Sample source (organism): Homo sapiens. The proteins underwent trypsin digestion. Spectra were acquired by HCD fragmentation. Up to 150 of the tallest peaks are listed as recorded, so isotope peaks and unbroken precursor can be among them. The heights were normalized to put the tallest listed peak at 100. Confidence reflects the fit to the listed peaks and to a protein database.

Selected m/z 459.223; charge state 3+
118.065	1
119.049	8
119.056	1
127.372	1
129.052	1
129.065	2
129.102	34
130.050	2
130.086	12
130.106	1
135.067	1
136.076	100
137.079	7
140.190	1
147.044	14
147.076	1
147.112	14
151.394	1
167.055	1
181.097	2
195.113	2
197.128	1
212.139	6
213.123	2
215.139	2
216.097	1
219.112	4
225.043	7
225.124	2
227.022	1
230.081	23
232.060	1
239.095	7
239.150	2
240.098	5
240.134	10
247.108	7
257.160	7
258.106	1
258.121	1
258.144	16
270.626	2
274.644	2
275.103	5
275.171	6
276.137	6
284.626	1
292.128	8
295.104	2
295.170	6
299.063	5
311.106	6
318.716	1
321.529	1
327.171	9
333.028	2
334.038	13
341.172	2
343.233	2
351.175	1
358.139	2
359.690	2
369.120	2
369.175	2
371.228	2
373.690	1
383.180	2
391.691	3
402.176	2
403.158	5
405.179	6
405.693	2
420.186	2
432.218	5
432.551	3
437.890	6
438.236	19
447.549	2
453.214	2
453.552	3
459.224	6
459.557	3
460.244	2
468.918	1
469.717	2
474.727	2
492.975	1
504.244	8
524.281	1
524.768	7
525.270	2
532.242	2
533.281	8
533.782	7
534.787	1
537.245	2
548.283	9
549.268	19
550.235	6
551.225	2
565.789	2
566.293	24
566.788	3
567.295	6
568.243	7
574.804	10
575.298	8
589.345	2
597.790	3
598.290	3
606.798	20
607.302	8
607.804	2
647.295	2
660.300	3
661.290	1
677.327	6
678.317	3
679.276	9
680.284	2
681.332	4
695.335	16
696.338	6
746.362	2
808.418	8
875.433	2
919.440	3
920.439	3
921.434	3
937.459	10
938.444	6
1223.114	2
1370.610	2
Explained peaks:
y1 147.112
y2 275.171
y3 438.236
y4 566.293
y5 695.335
y6 808.418
y7 937.459
y8++ 533.281
y9++ 606.798
b2 311.106
b4 568.243
b4++ 284.626
b5 681.332
b5++ 341.172
b6++ 405.693
b7++ 469.717
y1-H2O 129.102
y1-NH3 130.086
y2-H2O 257.160
y2-NH3 258.144
y4-H2O 548.283
y4-NH3 549.268
y5-H2O 677.327
y5-NH3 678.317
y7-H2O 919.440
y8-H2O++ 524.281
y8-NH3++ 524.768
y9-CH4SO++ 574.804
y9-H2O++ 597.790
y9-NH3++ 598.290
b2-CH4SO 247.108
b4-CH4SO 504.244
b4-H2O 550.235
precursor-CH4SO+++ 437.890
precursor-H2O+++ 453.214
precursor-NH3+++ 453.552
precursor+++ 459.224
int(EQ-H2O) 240.098
int(EQ) 258.106
int(M[Oxidation]K) 276.137
int(QY) 292.128
int(KEL) 371.228
int(M[Oxidation]KE) 405.179
int(QYQ) 420.186
Imm-Y 136.076
y1-H2O 13C 130.106
Imm-Y 13C 137.079
precursor+++ 13C 459.557
y8-NH3++ 13C 525.270
y8++ 13C 533.782
y4 13C 567.295
y9++ 13C 607.302
y9++ 13C2 607.804
y5 13C 696.338
y7-H2O 13C 920.439
y7-H2O 13C2 921.434
Likeliest peptide: YM[Oxidation]KELEQYQK
Confidence in the match: very strong, 99%
Next best: none close
Intensity explained: 67%
Taxon: Homo sapiens
Observed mass: 1374.647 Da
Order not shown by the fragments: none